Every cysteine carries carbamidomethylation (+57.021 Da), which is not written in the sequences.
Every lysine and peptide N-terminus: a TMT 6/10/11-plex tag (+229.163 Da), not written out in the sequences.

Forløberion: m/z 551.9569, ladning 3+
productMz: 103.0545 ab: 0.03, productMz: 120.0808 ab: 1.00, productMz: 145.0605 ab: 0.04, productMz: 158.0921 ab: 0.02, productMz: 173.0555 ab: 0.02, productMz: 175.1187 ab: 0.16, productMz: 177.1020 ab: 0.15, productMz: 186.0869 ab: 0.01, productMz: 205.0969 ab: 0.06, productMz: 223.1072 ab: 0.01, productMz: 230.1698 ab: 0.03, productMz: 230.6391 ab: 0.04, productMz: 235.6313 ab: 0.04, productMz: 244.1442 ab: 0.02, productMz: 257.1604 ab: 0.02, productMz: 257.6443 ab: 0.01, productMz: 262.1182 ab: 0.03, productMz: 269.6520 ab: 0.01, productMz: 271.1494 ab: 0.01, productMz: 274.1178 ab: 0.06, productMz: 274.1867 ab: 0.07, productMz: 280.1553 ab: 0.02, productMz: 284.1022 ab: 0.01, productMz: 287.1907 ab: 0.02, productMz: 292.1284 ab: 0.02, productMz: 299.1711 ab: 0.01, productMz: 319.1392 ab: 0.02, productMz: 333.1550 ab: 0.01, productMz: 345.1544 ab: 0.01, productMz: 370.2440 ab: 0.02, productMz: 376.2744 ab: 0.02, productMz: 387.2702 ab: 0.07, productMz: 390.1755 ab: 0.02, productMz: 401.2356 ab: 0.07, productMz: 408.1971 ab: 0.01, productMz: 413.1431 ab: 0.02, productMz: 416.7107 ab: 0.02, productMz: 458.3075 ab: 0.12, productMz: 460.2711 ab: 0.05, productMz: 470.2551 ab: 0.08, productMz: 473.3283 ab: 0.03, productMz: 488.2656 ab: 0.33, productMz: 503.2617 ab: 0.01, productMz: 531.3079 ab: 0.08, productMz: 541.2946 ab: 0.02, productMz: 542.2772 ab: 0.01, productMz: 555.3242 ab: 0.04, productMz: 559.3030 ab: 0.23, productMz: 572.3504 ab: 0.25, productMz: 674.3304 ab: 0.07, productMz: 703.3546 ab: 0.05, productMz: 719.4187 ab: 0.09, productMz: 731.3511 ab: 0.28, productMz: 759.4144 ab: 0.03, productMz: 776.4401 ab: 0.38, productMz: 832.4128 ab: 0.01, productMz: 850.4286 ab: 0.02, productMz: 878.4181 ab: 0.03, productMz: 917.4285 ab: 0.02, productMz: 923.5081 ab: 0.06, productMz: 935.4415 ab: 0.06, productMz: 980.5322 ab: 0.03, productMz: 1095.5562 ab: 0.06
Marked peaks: 175.1187 -> y1 +R; 274.1867 -> y2 +V; 387.2702 -> y3 +L; 458.3075 -> y4 +A; 572.3504 -> y5 +N; 719.4187 -> y6 +F; 776.4401 -> y7 +G; 923.5081 -> y8 +F; 980.5322 -> y9 +G; 1095.5562 -> y10 +N(+0.98); 287.1907 -> b1 +G; 401.2356 -> b2 +N; 488.2656 -> b3 +S; 559.3030 -> b4 +A; 674.3304 -> b5 +N(+0.98); 731.3511 -> b6 +G; 878.4181 -> b7 +F; 935.4415 -> b8 +G; 158.0921 -> y1-17; 257.1604 -> y2-17; 370.2440 -> y3-17; 555.3242 -> y5-17; 759.4144 -> y7-17; 470.2551 -> b3-18; 541.2946 -> b4-18; 542.2772 -> b4-17; 917.4285 -> b8-18; 460.2711 -> a3; 531.3079 -> a4; 703.3546 -> a6; 850.4286 -> a7; 145.0605 -> internal-N(+0.98)G-28; 173.0555 -> internal-N(+0.98)G; 177.1020 -> internal-GF-28; 186.0869 -> internal-NA; 205.0969 -> internal-GF; 262.1182 -> internal-FN; 299.1711 -> internal-NAL; 319.1392 -> internal-GFN; 333.1550 -> internal-FNA; 390.1755 -> internal-GFNA; 120.0808 -> imm(F); 230.1698 -> intact tag
Putative peptide: GNSAN(+0.98)GFGFNALVR
Match probability: 0.99
PTMs: deamidation on N5
Molecular formula: C70[13C]4H113N20[15N]O22
Theoretical neutral mass: 1652.8474 Da
Precursor error: +0.9 ppm
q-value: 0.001
Protein: Porin family protein (DQK91_12955, A0A6P1ZGC4)

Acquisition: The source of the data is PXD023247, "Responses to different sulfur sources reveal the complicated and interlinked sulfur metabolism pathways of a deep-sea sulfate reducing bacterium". Origin (species): Oceanidesulfovibrio marinus. Sample conditions: run type: fraction series; strain: CS1; material: cells. Proteins were proteolysed with trypsin. Tandem mass spectra were obtained on Q Exactive Plus by means of HCD fragmentation.